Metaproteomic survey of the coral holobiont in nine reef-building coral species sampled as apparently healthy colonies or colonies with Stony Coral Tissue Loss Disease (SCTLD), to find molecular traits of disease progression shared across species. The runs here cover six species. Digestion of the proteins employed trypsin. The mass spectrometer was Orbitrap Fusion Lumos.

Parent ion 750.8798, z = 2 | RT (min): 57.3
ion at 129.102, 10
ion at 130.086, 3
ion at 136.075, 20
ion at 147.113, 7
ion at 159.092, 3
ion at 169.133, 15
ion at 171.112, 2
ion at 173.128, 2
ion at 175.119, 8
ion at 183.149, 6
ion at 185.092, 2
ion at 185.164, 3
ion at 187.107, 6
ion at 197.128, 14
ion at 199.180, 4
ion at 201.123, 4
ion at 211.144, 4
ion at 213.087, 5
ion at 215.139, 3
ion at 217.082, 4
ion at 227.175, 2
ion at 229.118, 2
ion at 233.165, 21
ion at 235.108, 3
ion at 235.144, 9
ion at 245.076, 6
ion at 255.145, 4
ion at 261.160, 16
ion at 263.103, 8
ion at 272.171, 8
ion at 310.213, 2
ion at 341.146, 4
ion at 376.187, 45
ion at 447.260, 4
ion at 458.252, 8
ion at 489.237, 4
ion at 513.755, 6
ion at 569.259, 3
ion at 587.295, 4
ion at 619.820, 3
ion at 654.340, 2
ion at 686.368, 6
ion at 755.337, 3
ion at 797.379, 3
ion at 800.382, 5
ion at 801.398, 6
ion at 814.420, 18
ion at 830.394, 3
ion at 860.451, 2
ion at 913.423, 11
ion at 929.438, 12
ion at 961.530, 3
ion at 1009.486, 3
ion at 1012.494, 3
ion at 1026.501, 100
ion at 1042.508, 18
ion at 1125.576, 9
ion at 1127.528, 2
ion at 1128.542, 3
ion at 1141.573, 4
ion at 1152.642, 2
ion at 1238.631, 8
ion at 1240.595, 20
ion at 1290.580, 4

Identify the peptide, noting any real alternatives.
{"LFDVPDQVEWPR": "99%"}

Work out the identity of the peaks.
175.119 y1+; 272.171 y2+; 458.252 y3+; 587.295 y4+; 686.368 y5+; 814.420 y6+; 929.438 y7+; 1026.501 y8+; 513.755 y8++; 1125.576 y9+; 1240.595 y10+; 261.160 b2+; 376.187 b3+; 255.145 y2-NH3+; 797.379 b7-H2O+; 233.165 a2+; 169.133 int(VP-CO); 185.092 int(PD-CO); 197.128 int(VP); 201.123 int(VE-CO); 213.087 int(PD); 229.118 int(VE); 235.108 int(FD-CO); 263.103 int(FD); 341.146 int(PDQ); 569.259 int(PDQVE); 755.337 int(PDQVEW); 159.092 W immonium

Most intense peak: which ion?
That peak, m/z 1026.501, is y8+: the last 8 residues (PDQVEWPR), charge 1+.

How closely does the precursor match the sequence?
Computed m/z 750.8777, giving +2.8 ppm error.

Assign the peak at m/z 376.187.
The peak at m/z 376.187 belongs to b3+, i.e. the first 3 residues (LFD), charge 1+.